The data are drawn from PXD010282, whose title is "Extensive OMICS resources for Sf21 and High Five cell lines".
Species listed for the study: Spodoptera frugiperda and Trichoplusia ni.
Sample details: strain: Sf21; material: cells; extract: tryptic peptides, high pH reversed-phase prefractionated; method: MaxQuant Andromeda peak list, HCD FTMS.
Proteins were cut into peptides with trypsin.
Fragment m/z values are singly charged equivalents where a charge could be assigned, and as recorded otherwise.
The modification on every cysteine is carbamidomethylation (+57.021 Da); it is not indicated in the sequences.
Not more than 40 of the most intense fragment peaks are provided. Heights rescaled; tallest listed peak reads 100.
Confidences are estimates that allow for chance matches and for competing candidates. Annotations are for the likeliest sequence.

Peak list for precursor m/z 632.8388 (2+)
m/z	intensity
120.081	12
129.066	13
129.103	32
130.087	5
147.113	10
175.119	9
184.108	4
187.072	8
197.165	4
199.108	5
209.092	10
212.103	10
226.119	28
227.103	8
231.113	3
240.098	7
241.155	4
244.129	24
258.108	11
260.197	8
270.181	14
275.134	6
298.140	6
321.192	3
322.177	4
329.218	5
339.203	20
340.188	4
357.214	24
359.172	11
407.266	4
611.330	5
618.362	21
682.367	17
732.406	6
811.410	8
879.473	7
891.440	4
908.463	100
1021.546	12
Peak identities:
175.119,y1
611.330,y5
682.367,y6
811.410,y7
908.463,y8
1021.546,y9
244.129,b2
357.214,b3
891.440,y8-NH3
226.119,b2-H2O
227.103,b2-NH3
339.203,b3-H2O
340.188,b3-NH3
329.218,a3
298.140,internal PEA
120.081,F immonium
Possible sequences:
1. DKLPEAAFFAR - 0.99
Chemical formula: C59H89N15O16 | Theoretical neutral mass: 1263.6612 Da | Mass error: +1.5 ppm | Share of listed intensity explained: 57% | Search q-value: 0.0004 | Observed mass: 1263.663 Da | Order not shown by the fragments: D1-K2, A7-A10